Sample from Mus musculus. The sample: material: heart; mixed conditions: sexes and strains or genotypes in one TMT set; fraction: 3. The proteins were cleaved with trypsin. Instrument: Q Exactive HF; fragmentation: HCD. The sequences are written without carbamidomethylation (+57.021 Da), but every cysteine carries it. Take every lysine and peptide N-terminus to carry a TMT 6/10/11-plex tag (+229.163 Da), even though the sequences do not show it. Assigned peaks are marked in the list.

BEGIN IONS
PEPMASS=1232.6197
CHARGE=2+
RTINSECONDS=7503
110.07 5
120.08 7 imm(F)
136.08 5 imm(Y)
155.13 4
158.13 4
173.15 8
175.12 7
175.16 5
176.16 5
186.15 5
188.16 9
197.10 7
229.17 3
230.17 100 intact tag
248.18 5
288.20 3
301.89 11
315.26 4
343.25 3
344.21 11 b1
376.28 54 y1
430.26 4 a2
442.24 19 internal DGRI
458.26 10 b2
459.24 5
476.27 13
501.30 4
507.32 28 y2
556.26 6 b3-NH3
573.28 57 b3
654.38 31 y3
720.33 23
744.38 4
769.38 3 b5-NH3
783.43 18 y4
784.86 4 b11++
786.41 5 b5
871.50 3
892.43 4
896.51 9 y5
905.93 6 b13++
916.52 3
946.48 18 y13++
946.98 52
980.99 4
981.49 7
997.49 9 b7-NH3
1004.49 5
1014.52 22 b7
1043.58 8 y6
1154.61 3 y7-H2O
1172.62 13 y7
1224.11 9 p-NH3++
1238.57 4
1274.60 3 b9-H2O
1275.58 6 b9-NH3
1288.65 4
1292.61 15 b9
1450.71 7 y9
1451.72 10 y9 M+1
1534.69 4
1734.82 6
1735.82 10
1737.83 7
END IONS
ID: NNDGRIDYDEFLEFMK [confident, 99%]
Mods: only the fixed ones; Formula: C104[13C]8H168N24[15N]2O34S; Monoisotopic mass: 2463.2146 Da; Explained intensity: 67%; Bonds covered: 12 of 15; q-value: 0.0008; Order not shown by the fragments: G4-R5, I6-D7, Y8-D9